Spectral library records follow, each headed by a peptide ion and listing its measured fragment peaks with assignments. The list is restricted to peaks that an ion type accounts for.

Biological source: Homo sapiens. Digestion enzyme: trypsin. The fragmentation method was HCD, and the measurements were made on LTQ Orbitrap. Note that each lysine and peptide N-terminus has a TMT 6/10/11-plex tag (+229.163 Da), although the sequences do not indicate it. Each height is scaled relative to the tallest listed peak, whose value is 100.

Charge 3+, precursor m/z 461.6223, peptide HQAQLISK
110.071(7) = imm H
184.118(8) = b(1)++
200.103(6) = internal QA
230.170(58) = intact tag
248.148(64) = b(2)++
283.666(37) = b(3)++
339.183(7) = b(4)-NH3++
339.234(10) = a(1)+
347.696(31) = b(4)++
367.229(56) = b(1)+
376.276(30) = y(1)+
445.297(2) = y(2)-H2O+
463.308(100) = y(2)+
467.292(5) = a(2)+
495.288(37) = b(2)+
538.330(6) = a(3)+
558.384(2) = y(3)-H2O+
566.325(49) = b(3)+
576.392(44) = y(3)+
666.389(7) = a(4)+
689.477(15) = y(4)+
694.383(30) = b(4)+
779.476(3) = a(5)+
790.440(2) = b(5)-NH3+
800.507(2) = y(5)-NH3+
807.470(4) = b(5)+
Reliability: 99%

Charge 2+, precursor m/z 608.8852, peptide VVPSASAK
230.170(100) = intact tag
238.120(2) = internal PSA-H2O
256.130(2) = internal PSA
301.244(29) = a(1)+
329.239(65) = b(1)+
343.163(2) = internal PSAS
376.276(20) = y(1)+
400.313(9) = a(2)+
428.308(34) = b(2)+
447.313(8) = y(2)+
534.348(9) = y(3)+
605.384(6) = y(4)+
612.393(2) = b(4)+
655.436(2) = a(5)+
683.431(2) = b(5)+
692.416(10) = y(5)+
771.460(3) = y(6)-H2O+
789.467(53) = y(6)+
870.525(2) = y(7)-H2O+
888.537(14) = y(7)+
Reliability: 99%

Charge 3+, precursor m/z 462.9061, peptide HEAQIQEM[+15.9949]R
110.071(30) = imm H
112.087(9) = imm R-NH3
158.093(14) = y(1)-NH3+
175.119(52) = y(1)+
184.118(15) = b(1)++
230.171(100) = intact tag
248.640(31) = b(2)++
258.156(27) = y(2)-CH4SO+
284.159(24) = b(3)++
339.234(11) = a(1)+
348.187(8) = b(4)++
367.230(72) = b(1)+
387.198(16) = y(3)-CH4SO+
468.278(7) = a(2)+
496.272(45) = b(2)+
515.258(38) = y(4)-CH4SO+
539.315(8) = a(3)+
567.310(38) = b(3)+
579.256(7) = y(4)+
628.343(27) = y(5)-CH4SO+
695.369(18) = b(4)+
Reliability: 98%